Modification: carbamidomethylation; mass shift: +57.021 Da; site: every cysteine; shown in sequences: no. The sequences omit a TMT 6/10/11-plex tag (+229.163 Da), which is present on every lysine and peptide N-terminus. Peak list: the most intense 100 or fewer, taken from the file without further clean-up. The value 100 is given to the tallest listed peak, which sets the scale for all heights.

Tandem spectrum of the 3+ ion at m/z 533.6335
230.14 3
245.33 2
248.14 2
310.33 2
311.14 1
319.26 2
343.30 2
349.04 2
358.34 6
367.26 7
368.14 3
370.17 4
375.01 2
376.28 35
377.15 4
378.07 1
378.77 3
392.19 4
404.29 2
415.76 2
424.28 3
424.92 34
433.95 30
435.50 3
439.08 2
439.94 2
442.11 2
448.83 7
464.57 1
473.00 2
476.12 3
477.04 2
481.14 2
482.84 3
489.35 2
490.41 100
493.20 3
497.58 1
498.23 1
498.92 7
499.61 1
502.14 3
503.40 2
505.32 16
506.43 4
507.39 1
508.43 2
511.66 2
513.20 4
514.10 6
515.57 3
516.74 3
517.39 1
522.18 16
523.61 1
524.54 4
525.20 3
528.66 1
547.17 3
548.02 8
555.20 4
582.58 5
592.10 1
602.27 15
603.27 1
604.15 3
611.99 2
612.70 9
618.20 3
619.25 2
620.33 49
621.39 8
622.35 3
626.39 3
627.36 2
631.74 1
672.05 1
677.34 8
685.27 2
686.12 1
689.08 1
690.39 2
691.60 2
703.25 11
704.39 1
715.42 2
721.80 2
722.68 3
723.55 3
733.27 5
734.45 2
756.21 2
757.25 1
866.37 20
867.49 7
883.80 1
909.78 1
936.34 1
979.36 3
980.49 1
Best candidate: M[Oxidation]ENDMKK (favoured, 80%); or MENDM[Oxidation]KK (outside chance, 5%)
Source protein: Axonemal dynein light chain domain-containing protein 1 (AXDND1, Q5T1B0) | Measured neutral mass: 1597.879 Da
Identified fragments, assuming the first:
- 376.28: y1
- 424.92: b5-18(2+)
- 433.95: b5(2+)
- 490.41: y4(2+)
- 602.27: b3-18
- 603.27: b3-18 M+1
- 611.99: y6(2+)
- 612.70: b6(2+)
- 620.33: b3
- 621.39: b3 M+1
- 866.37: b5
- 867.49: b5 M+1

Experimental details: Taxon: Homo sapiens. Sample details: material: cells (streptavidin-enriched proximity-labeled proteins); genotype: doxycycline-inducible AT1R-APEX overexpression; extract: biotin-streptavidin enrichment; method: TMT multiplexed labeling, Orbitrap. Digestion of the proteins employed trypsin. Ion dissociation was performed by CID. MS2 resolution: low (0.5 m/z tolerance).